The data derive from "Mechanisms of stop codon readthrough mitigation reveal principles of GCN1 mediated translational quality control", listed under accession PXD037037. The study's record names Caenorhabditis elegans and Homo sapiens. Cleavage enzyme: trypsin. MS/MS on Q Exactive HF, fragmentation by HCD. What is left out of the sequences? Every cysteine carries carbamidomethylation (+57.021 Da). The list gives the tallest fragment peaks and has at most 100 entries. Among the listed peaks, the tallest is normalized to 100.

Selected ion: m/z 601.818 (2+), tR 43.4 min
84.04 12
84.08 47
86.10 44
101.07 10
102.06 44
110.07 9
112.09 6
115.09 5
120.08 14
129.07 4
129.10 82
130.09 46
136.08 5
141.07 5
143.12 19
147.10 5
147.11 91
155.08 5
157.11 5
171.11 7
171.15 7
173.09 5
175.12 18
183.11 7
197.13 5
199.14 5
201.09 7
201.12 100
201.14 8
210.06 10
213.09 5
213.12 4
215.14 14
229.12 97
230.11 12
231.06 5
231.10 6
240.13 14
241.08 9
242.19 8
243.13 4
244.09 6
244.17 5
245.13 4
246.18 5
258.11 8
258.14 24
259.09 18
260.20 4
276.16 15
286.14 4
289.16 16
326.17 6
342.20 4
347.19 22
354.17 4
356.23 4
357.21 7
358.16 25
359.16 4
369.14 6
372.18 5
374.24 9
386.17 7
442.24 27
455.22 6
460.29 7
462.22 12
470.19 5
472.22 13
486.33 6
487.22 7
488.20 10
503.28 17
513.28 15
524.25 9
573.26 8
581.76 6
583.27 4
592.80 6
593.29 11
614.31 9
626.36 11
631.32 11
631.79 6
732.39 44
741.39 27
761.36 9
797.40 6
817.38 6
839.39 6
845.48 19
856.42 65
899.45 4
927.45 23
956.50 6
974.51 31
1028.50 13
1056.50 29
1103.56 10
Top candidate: VEELTQEQVK
Certainty: 99%
Chemical formula: C51H87N13O20 | Monoisotopic mass: 1201.6190 Da | Share of listed intensity explained: 51% | Bonds covered: 8 of 9 | Taxon: Caenorhabditis elegans | Measured neutral mass: 1201.621 Da | Order taken from the database: T5-Q6
Peak labels: immonium E-H2O 84.04, immonium K-NH3 84.08, immonium L/I 86.10, immonium Q 101.07, immonium E 102.06, y1-H2O 129.10, y1-NH3 130.09, y1 147.11, a2 201.12, b2 229.12, y2 246.18, internal-EEL-H2O 354.17, y3-H2O 356.23, y3-NH3 357.21, b3 358.16, internal-TQE 359.16, internal-EEL 372.18, y3 374.24, internal-QEQ 386.17, internal-TQEQ 487.22, y4 503.28, y5-NH3 614.31, y6 732.39, y7 845.48, y8-H2O 956.50, y8 974.51, y9 1103.56
Another precursor seems to contribute: RLGDALDDAEK, charge 2, m/z 601.81; its peaks: y2 276.16, y3 347.19, b4 442.24, y4 462.22, b5 513.28, b6 626.36, b7 741.39, y7 761.36, b8 856.42, b9 927.45, b10 1056.50